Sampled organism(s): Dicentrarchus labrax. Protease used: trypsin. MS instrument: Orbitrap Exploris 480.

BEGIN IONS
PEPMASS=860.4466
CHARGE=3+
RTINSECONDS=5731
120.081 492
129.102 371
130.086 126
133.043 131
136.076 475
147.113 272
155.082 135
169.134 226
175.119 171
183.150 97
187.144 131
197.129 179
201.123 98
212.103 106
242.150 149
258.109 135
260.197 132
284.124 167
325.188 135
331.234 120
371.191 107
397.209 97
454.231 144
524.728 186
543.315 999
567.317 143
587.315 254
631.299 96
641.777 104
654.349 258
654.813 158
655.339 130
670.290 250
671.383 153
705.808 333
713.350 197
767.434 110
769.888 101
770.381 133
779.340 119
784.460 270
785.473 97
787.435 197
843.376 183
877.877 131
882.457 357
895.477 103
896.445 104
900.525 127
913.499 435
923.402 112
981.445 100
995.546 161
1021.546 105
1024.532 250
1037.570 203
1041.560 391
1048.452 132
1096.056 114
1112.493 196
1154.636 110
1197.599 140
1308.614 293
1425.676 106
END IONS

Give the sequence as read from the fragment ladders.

The neutral mass is 2578.318 Da for the 3+ precursor at m/z 860.4466.

The y ladder begins at 19.018 (water plus a proton) and is read from the C-terminus:
y1 147.113: +128.095 = K
y2 260.197: +113.084 = L/I
y3 331.234: +71.037 = A
y5 543.315: +212.081 = tentatively D + P, order unknown
y6 671.383: +128.068 = Q
y7 784.460: +113.077 = L/I
y8 913.499: +129.039 = E
y9 1041.560: +128.061 = Q
y10 1154.636: +113.076 = L/I
Going from the last y ion to the whole peptide (MH+): 1424.69 = a gap, left open

b-ion series, N-terminus onward, starting at 1.007 (a proton):
b ion 325.188: +324.181 = a gap, left open
b ion 567.317: +242.129 = tentatively E + L/I, or K + N, order unknown
b ion 654.349: +87.032 = S
b ion 767.434: +113.085 = L/I
b ion 882.457: +115.023 = D
b ion 995.546: +113.089 = L/I
b ion 1197.599: +202.053 = tentatively D + S, order unknown
b ion 1425.676: +228.077 = tentatively M + P, or N + N, order unknown

From these steps alone: <324.181><242.129>SLDL<202.053><228.077>LQELQ<212.081>ALK. L = Leu or Ile.

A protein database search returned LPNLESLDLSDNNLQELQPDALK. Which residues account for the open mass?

LPN accounts for the 324.181 gap (calc. 324.180).
LE accounts for the 242.129 gap (calc. 242.127).
SD accounts for the 202.053 gap (calc. 202.059).
NN accounts for the 228.077 gap (calc. 228.086).
PD accounts for the 212.081 gap (calc. 212.080).
The peptide's calculated mass is 2578.313 Da.

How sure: 0.98
Peak identities: y1 at 147.11, y2 at 260.20, y3 at 331.23, y5 at 543.32, y6 at 671.38, y7 at 784.46, y8 at 913.50, y9 at 1041.56, y10 at 1154.64, b3 at 325.19, b5 at 567.32, b6 at 654.35, b7 at 767.43, b8 at 882.46, b9 at 995.55, b11 at 1197.60, b13 at 1425.68, y1-H2O at 129.10, y1-NH3 at 130.09, y8-H2O at 895.48, y9-NH3 at 1024.53, a2 at 183.15, int. PDA at 284.12, int. LQE at 371.19, int. PDAL at 397.21, int. PNLE at 454.23